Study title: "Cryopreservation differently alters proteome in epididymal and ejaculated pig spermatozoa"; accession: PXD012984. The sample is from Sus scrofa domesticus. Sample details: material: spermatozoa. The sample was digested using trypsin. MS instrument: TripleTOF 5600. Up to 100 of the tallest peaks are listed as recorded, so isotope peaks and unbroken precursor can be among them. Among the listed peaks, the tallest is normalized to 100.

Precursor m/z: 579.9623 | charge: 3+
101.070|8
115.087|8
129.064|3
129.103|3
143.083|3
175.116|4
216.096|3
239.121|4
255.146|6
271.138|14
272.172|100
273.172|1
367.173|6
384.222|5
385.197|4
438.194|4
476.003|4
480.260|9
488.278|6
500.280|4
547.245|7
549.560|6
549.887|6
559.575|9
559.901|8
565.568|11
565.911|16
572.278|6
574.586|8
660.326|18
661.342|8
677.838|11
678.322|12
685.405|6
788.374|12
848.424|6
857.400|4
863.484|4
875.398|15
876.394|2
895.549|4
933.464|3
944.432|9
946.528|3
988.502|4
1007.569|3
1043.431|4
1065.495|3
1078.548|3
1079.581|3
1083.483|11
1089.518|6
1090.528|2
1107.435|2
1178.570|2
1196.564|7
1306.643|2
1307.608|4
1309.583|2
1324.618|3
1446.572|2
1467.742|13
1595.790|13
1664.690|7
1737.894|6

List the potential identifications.
AAQIGAHTLSGAC(+57.02)LDPR
ID confidence: confident, 99%
Not ruled out: none

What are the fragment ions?
101.070: immonium Q | 115.087: a(2) | 129.064: internal GA | 143.083: b(2) | 175.116: y(1) | 216.096: internal SGA | 255.146: y(2)-NH3 | 271.138: b(3) | 272.172: y(2) | 273.172: y(2)+i | 367.173: internal GAHT | 384.222: b(4) | 500.280: y(4) | 660.326: y(5) | 677.838: y(13)^2 | 788.374: y(7) | 857.400: y(8)-H2O | 863.484: b(9) | 875.398: y(8) | 876.394: y(8)+i | 933.464: b(10)-NH3 | 988.502: y(9) | 1078.548: b(12) | 1089.518: y(10) | 1090.528: y(10)+i | 1467.742: y(14) | 1595.790: y(15)

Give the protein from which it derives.
Electron transfer flavoprotein-ubiquinone oxidoreductase (A0A8D0UE57), residues 104 to 120; number of other genes with the same peptide: 1.